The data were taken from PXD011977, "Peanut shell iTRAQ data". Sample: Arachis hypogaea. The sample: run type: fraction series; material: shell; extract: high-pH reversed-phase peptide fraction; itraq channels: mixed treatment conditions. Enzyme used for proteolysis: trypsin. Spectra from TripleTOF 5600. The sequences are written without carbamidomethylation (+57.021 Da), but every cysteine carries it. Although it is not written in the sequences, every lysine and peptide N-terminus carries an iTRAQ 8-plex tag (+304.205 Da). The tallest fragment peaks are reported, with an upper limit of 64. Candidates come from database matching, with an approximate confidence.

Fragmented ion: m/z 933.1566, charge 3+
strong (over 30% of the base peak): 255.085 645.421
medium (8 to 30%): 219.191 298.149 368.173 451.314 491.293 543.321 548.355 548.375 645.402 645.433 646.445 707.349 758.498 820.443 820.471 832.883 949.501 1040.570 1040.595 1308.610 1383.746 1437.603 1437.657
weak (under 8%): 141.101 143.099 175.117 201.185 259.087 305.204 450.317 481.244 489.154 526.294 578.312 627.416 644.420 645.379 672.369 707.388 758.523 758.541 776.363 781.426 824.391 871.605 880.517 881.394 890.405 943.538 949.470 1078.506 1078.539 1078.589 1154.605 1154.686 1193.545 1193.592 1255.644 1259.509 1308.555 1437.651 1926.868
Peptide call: WSELEEDDENLDFLLPPK [high, 99%]
Monoisotopic mass: 2796.4319 Da
Mass error: +5.7 ppm
Explained intensity: 37%
Precursor neutral mass: 2796.448 Da
Stretches of unproven order: S2-L4, N10-F13
Assigned peaks: 451.314 = y1 +K, 548.375 = y2 +P, 645.421 = y3 +P, 758.498 = y4 +L, 871.605 = y5 +L, 491.293 = b1 +W, 820.443 = b4 +SEL, 949.501 = b5 +E, 1078.539 = b6 +E, 1193.545 = b7 +D, 1308.610 = b8 +D, 1437.651 = b9 +E, 1926.868 = b13, 627.416 = y3-H2O